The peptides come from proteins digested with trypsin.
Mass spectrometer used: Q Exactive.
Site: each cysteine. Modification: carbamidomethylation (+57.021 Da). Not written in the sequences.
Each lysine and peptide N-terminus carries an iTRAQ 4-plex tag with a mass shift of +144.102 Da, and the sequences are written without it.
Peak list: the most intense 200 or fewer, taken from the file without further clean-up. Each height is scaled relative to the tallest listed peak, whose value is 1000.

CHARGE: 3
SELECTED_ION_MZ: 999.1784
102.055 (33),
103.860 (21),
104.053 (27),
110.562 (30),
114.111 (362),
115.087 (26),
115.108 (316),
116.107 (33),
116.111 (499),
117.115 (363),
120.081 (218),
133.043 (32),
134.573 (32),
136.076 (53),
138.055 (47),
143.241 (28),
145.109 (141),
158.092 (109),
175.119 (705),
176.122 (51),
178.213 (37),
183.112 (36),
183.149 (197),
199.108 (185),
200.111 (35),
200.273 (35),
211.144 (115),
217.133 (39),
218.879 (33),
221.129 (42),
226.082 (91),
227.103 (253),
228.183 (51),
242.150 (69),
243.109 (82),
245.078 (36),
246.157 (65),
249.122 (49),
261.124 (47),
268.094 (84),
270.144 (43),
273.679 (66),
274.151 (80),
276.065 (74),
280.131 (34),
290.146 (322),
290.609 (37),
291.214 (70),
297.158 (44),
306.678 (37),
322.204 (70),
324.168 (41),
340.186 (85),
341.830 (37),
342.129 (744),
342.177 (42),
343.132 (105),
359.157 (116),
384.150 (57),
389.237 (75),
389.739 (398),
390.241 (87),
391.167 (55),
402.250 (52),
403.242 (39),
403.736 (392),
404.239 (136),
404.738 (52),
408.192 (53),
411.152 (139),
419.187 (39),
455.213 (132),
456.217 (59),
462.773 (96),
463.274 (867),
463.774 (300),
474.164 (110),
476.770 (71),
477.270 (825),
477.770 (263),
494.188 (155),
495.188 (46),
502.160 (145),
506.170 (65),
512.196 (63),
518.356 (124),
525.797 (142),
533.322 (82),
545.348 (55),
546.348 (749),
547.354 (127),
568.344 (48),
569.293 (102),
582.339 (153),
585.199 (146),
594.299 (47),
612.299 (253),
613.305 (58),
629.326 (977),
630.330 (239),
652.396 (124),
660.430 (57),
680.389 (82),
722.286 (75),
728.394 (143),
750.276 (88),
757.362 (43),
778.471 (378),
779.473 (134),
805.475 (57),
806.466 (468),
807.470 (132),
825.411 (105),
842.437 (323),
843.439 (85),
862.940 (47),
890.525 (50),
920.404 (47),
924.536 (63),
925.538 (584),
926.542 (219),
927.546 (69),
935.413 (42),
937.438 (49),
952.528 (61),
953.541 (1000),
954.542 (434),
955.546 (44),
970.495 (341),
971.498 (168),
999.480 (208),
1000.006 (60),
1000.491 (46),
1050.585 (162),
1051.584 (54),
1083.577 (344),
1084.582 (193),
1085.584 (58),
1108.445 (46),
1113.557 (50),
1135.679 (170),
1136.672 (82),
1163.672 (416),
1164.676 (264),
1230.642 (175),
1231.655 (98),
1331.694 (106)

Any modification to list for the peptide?
Negative.

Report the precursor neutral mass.
2994.513 Da, where the mass equals 3 times (m/z − 1.00728).

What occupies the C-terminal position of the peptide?
That is arginine (R).

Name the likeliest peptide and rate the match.
EKPYFPIPEDCTFIQNVPLEDR
ID confidence: 0.99

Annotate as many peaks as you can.
y1: 175.119
y2: 290.146
y3: 419.187
y5: 629.326
y6: 728.394
y7: 842.437
y8: 970.495
y9: 1083.577
y10: 1230.642
y11: 1331.694
b1: 274.151
b2: 546.348
b2(2+): 273.679
b3(2+): 322.204
b4: 806.466
b4(2+): 403.736
b5: 953.541
b5(2+): 477.270
b6: 1050.585
b6(2+): 525.797
b7: 1163.672
b7(2+): 582.339
y1-NH3: 158.092
y5-NH3: 612.299
y7-NH3: 825.411
a1: 246.157
a2: 518.356
a4: 778.471
a5: 925.538
a7: 1135.679
PI-CO internal: 183.149
PE-CO internal: 199.108
PI internal: 211.144
TF-CO internal: 221.129
PE internal: 227.103
IQ internal: 242.150
QN internal: 243.109
ED internal: 245.078
TF internal: 249.122
PY internal: 261.124
DC internal: 276.065
IPE internal: 340.186
PED internal: 342.129
QNV internal: 342.177
PYF internal: 408.192
IPED internal: 455.213
PEDC internal: 502.160
KPY internal: 533.322
KPYF internal: 680.389
PEDCTF internal: 750.276
Imm-E: 102.055
Imm-F: 120.081
Imm-C(cam): 133.043
Imm-Y: 136.076
tag ion: 145.109
tag reporter: 114.111
tag reporter: 115.108
tag reporter: 116.107
tag reporter: 116.111
tag reporter: 117.115
y1 13C: 176.122
PE-CO internal 13C: 200.111
PED internal 13C: 343.132
b4(2+) 13C: 404.239
b4(2+) 13C2: 404.738
IPED internal 13C: 456.217
b5(2+) 13C: 477.770
b2 13C: 547.354
y5-NH3 13C: 613.305
y5 13C: 630.330
a4 13C: 779.473
b4 13C: 807.470
y7 13C: 843.439
a5 13C: 926.542
a5 13C2: 927.546
b5 13C: 954.542
b5 13C2: 955.546
y8 13C: 971.498
b6 13C: 1051.584
y9 13C: 1084.582
y9 13C2: 1085.584
b7 13C: 1164.676
y10 13C: 1231.655